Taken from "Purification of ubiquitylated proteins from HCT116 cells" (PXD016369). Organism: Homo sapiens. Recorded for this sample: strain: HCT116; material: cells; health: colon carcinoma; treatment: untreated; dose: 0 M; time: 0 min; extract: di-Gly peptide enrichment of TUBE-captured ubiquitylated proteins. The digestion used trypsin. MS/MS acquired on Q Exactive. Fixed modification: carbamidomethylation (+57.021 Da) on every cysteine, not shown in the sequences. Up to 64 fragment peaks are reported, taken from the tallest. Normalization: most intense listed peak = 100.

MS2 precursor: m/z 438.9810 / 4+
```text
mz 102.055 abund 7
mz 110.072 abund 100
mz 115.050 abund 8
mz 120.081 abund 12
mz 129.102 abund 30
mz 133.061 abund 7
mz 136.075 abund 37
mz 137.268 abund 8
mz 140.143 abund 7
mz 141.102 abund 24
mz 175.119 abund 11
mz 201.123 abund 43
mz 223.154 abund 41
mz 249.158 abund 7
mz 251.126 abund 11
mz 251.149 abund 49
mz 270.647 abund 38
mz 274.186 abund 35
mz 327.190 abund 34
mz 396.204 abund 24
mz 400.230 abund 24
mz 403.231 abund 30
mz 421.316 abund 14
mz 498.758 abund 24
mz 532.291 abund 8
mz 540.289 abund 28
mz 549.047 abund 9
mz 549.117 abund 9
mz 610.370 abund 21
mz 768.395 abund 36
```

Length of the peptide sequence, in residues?
The peptide has 13 residues.

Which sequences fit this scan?
HLYTK[GG]DIDIHEVR - 99%

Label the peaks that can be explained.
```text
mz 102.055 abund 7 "Imm-E"
mz 110.072 abund 100 "Imm-H"
mz 115.050 abund 8 "none"
mz 120.081 abund 12 "none"
mz 129.102 abund 30 "none"
mz 133.061 abund 7 "none"
mz 136.075 abund 37 "Imm-Y"
mz 137.268 abund 8 "none"
mz 140.143 abund 7 "none"
mz 141.102 abund 24 "none"
mz 175.119 abund 11 "y1"
mz 201.123 abund 43 "none"
mz 223.154 abund 41 "a2"
mz 249.158 abund 7 "none"
mz 251.126 abund 11 "none"
mz 251.149 abund 49 "b2"
mz 270.647 abund 38 "y4^2+"
mz 274.186 abund 35 "y2"
mz 327.190 abund 34 "y5^2+"
mz 396.204 abund 24 "b3-18"
mz 400.230 abund 24 "none"
mz 403.231 abund 30 "y3"
mz 421.316 abund 14 "none"
mz 498.758 abund 24 "y8^2+"
mz 532.291 abund 8 "none"
mz 540.289 abund 28 "y4"
mz 549.047 abund 9 "none"
mz 549.117 abund 9 "none"
mz 610.370 abund 21 "none"
mz 768.395 abund 36 "y6"
```

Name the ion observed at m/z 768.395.
m/z 768.395 corresponds to y6, i.e. the last 6 residues (DIHEVR), charge 1+.

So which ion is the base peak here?
m/z 110.072 corresponds to Imm-H, i.e. the immonium ion of histidine.